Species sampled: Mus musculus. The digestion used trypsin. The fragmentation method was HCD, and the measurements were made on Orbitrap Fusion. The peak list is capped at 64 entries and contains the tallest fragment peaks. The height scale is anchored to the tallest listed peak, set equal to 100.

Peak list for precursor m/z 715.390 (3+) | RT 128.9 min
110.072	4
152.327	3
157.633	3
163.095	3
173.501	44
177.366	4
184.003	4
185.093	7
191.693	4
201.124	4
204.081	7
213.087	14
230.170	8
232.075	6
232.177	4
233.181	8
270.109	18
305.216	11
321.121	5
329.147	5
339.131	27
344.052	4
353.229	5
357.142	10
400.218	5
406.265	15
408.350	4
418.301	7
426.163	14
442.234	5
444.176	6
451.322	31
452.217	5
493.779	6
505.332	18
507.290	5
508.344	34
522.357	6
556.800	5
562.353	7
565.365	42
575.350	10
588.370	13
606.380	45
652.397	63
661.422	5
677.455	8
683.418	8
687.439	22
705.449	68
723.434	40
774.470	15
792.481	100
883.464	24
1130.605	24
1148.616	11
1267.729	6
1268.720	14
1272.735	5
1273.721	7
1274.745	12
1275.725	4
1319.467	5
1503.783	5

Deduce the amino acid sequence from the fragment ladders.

With a charge of 3+, the precursor at m/z 715.390 amounts to 2143.148 Da as a neutral molecule.

Start at 19.018 (water plus a proton) and follow the y series from the C-terminus:
y1 451.322: +432.304 = K(+304.21)
y2 508.344: +57.022 = G
y3 565.365: +57.021 = G
y4 652.397: +87.032 = S
y5 723.434: +71.037 = A
y6 883.464: +160.030 = C(+57.02)
Final y -> MH+: 1260.69 = an unread stretch

Starting from a proton (1.007), the b series reads from the N-terminus:
b1 406.265: +405.258 = T with the terminal +304.21
b2 505.332: +99.067 = V
b3 606.380: +101.048 = T
b4 705.449: +99.069 = V
b5 792.481: +87.032 = S
b 1148.616: +356.135 = an unread stretch

The complement of y 883.464 lies 113.08 from b 1148.616: L/I

Combined: (+304.21)-TVTVS{356.135}LC(+57.02)ASGGK(+304.21). These steps give only the mass of each gap. Mass does not tell L from I, so L stands for either.

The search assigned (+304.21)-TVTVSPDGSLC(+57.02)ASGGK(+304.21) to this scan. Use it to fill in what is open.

Gap 356.135 -> PDGS (356.133)
Whole peptide: calculated 2143.144 Da, measured 2143.148.

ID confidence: 0.99
Peak assignments:
* 185.093 = internal SP
* 201.124 = internal VT
* 204.081 = internal C(+57.02)A-CO
* 213.087 = internal PD
* 232.075 = internal C(+57.02)A
* 270.109 = internal PDG
* 305.216 = intact tag
* 357.142 = internal SPDG
* 406.265 = b1
* 442.234 = y6^2
* 451.322 = y1
* 505.332 = b2
* 508.344 = y2
* 565.365 = y3
* 588.370 = b3-H2O
* 606.380 = b3
* 652.397 = y4
* 677.455 = a4
* 687.439 = b4-H2O
* 705.449 = b4
* 723.434 = y5
* 774.470 = b5-H2O
* 792.481 = b5
* 883.464 = y6
* 1130.605 = b9-H2O
* 1148.616 = b9